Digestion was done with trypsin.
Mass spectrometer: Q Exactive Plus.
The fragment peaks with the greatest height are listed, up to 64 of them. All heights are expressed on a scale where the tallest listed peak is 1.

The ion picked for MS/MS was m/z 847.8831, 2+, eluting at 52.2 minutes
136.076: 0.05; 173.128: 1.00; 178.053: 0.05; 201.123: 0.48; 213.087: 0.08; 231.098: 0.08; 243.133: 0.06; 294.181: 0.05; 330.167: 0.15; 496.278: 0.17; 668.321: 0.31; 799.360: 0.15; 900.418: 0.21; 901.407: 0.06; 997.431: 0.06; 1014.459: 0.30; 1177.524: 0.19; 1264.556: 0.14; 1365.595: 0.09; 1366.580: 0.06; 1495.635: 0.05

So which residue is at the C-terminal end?
K, lysine.

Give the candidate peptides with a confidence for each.
SLETSYNTMGDTTFK, probability 99%

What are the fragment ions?
m/z 136.076: Imm-Y
m/z 173.128: a2
m/z 201.123: b2
m/z 213.087: internal ET-H2O
m/z 231.098: internal ET
m/z 243.133: internal LE
m/z 294.181: y2
m/z 330.167: b3
m/z 496.278: y4
m/z 668.321: y6
m/z 799.360: y7
m/z 900.418: y8
m/z 997.431: y9-NH3
m/z 1014.459: y9
m/z 1177.524: y10
m/z 1264.556: y11
m/z 1365.595: y12

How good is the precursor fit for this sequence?
Theoretical m/z = 847.8825, thus error = +0.7 ppm.